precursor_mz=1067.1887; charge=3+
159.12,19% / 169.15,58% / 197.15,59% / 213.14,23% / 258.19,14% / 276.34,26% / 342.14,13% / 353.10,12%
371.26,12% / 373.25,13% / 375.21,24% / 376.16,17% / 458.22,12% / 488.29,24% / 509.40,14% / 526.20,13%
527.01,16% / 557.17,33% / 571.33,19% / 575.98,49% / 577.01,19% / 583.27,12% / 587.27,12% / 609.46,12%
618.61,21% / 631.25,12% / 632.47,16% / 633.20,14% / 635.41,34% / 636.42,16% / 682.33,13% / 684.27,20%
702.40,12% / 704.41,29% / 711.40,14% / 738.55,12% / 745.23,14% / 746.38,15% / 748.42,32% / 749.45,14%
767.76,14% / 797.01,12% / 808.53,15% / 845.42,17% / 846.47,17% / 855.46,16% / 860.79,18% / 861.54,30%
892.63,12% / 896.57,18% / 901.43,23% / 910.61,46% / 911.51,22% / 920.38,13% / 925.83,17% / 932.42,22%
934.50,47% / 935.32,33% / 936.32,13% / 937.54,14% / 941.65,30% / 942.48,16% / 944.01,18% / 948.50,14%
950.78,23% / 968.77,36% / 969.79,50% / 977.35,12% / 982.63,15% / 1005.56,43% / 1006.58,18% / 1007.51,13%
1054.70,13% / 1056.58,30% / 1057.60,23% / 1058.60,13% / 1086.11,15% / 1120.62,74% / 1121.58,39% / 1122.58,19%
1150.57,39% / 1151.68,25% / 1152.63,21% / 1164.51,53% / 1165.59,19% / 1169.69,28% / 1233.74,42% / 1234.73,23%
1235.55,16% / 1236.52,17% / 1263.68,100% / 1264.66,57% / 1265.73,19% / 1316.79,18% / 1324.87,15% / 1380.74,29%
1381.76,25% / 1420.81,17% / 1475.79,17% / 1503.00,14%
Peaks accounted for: 1263.68 b12 | 1120.62 y9 | 197.15 b2 | 169.15 a2 | 1264.66 b12 13C | 575.98 b11++ | 934.50 y7 | 910.61 b18++ | 1005.56 y8 | 1233.74 y10 | 1121.58 y9 13C | 1150.57 b11 | 968.77 y26+++ or y17++ | 635.41 y5 | 935.32 y7 13C | 748.42 y6 | 1380.74 y11 | 1151.68 b11 13C | 1381.76 y11 13C | 375.21 y3 | 488.29 y4 | 901.43 b18-H2O++ | 1234.73 y10 13C | 159.12 imm. W | 1006.58 y8 13C | 1475.79 b14 | 636.42 y5 13C | 632.47 b12++ | 808.53 b16-H2O++ | 948.50 b9 | 258.19 y2-H2O | 749.45 y6 13C | 920.38 y16++ | 682.33 b7 | 738.55 b14++
Putative peptide: VPVSEGLEHSDLPDGTGEFLDAWLM(ox)LVEK (almost certain, 99%)
Elemental formula: C143H219N33O48S; Calculated monoisotopic mass: 3198.5431 Da; Precursor error: +0.4 ppm; Backbone bonds with an ion: 16 of 28; Order taken from the database: V1-P2, V3-L7, E8-H9, S10-D11, G15-E18, V27-K29

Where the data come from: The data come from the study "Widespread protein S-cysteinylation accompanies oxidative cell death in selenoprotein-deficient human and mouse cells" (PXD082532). The study covers Homo sapiens and Mus musculus. The sample: extract: in-gel tryptic digest. Proteins were digested with trypsin. Mass spectrometer: Orbitrap Fusion Lumos. Fragmentation method: HCD. Low-resolution MS/MS; allow 0.5 m/z on fragment masses.